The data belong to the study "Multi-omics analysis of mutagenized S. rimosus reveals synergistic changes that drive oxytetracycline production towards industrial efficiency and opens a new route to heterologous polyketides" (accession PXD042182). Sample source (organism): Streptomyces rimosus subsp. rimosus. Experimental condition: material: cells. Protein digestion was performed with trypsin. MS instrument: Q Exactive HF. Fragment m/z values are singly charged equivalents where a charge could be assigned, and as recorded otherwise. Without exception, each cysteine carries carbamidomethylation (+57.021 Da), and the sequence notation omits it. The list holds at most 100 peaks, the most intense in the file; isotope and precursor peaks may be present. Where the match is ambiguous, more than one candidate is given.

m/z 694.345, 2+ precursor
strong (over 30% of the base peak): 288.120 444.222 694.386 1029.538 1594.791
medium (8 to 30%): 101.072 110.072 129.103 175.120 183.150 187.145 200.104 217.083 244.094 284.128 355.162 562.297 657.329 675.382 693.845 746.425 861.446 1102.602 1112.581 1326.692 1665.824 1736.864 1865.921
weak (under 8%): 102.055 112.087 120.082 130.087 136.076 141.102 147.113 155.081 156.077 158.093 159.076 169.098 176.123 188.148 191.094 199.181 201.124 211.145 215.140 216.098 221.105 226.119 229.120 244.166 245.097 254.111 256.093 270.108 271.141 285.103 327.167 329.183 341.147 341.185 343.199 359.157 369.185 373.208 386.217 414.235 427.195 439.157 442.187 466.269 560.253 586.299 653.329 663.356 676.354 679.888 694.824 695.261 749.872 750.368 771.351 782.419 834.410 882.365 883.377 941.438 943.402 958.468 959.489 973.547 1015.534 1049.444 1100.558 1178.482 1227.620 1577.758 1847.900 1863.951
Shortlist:
  TDAAPADALGTSAAR, probability 99%
Modified residues: none; Molecular formula: C56H94N18O23; Calculated monoisotopic mass: 1386.6739 Da; Matched intensity: 27%; Backbone bonds with an ion: 8 of 14; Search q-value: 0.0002; Protein match: Tryptophan--tRNA ligase (trpS1, A0ABY3YUC2); Protein positions: 14-28; Organism: Streptomyces rimosus; Precursor neutral mass: 1386.675 Da; Stretches of unproven order: T1-D2, P5-A6, G10-A14
Peak labels: 112.087 is immonium R-NH3; 158.093 is y_1-NH3; 175.120 is y_1; 176.123 is y_1 M+1; 217.083 is b_2; 270.108 is b_3-H2O; 288.120 is b_3; 341.147 is b_4-H2O; 343.199 is int. ALGT; 355.162 is int. DAAP; 359.157 is b_4; 386.217 is y_4-H2O; 562.297 is y_6; 675.382 is y_7; 746.425 is y_8; 861.446 is y_9; 1029.538 is y_11